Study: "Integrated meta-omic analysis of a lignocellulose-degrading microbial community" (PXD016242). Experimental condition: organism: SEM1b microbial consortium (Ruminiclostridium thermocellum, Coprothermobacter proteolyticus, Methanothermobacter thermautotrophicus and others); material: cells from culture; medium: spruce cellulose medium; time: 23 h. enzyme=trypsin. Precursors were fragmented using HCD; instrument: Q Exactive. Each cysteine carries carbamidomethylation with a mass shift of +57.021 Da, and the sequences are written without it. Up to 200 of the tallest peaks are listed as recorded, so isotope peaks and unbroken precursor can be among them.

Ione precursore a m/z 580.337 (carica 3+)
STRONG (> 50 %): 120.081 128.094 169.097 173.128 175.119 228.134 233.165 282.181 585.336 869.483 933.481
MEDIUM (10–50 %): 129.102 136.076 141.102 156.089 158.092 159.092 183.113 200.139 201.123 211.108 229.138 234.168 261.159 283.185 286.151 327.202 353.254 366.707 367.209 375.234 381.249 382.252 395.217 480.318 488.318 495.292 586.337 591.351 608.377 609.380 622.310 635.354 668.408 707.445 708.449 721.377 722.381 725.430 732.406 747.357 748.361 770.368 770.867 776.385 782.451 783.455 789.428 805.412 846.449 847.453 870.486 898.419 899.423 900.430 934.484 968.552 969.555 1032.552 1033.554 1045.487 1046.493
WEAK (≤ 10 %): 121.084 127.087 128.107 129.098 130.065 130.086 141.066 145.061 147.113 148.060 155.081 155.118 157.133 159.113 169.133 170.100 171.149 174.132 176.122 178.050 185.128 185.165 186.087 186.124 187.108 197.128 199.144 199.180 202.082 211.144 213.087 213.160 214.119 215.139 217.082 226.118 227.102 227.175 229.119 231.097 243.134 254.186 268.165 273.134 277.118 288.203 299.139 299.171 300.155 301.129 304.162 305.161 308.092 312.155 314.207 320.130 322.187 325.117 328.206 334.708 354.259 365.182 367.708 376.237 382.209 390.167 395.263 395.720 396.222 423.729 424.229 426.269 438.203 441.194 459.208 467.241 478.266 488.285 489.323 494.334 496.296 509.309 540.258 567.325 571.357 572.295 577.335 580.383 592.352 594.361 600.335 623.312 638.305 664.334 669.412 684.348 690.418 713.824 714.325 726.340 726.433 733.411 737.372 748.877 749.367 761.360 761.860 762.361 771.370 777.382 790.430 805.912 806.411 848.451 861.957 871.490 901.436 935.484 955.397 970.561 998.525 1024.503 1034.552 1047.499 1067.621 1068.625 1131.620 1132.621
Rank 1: INVPAIVVSGGPM[Oxidation]LSLR
Estimated confidence: confident, 99%
Formula: C77H135N21O22S
Share of listed intensity explained: 47%
Cleavages seen: 14 of 16
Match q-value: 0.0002
Source protein: Dihydroxy-acid dehydratase (ilvD, A3DIY3)
Position in protein: 133-149
Protein's organism: Acetivibrio thermocellus
Observed mass: 1737.989 Da
Labelled peaks:
228.13  b2
282.18  PAI internal
869.48  y9-64
175.12  y1
933.48  y9
608.38  b6
381.25  VPAI internal
366.71  y6^2+
782.45  y8-64
870.49  y9-64 iso1
846.45  y8
707.45  b7
934.48  y9 iso1
488.32  y4
968.55  y10-64
327.20  b3
1032.55  y10
375.23  y3
367.21  y6^2+ iso1
668.41  y6-64
732.41  y6
495.29  b5
609.38  b6 iso1
783.46  y8-64 iso1
969.56  y10-64 iso1
211.11  b2-17
395.22  y7^2+
789.43  y7
158.09  y1-17
200.14  a2
1033.55  y10 iso1
847.45  y8 iso1
725.43  y7-64
480.32  PAIVV internal
229.14  b2 iso1
283.19  PAI internal iso1
708.45  b7 iso1
635.35  y5
591.35  b6-17
382.25  VPAI internal iso1
871.49  y9-64 iso2
935.48  y9 iso2
268.17  VPA internal
1067.62  y11-64
478.27  b5-17
334.71  y6-64^2+
395.72  y7^2+ iso1
288.20  y2
396.22  y7^2+ iso2
1131.62  y11
790.43  y7 iso1
571.36  y5-64
733.41  y6 iso1
423.73  y8^2+
580.38  a6
726.43  y7-64 iso1
690.42  b7-17
1132.62  y11 iso1
848.45  y8 iso2
669.41  y6-64 iso1
489.32  y4 iso1
1068.63  y11-64 iso1
424.23  y8^2+ iso1
496.30  b5 iso1
467.24  y9^2+
202.08  SGG internal
592.35  b6-17 iso1
367.71  y6^2+ iso2
328.21  b3 iso1
1034.55  y10 iso2
314.21  LSL internal
382.21  NVPA internal
176.12  y1 iso1
376.24  y3 iso1
970.56  y10-64 iso2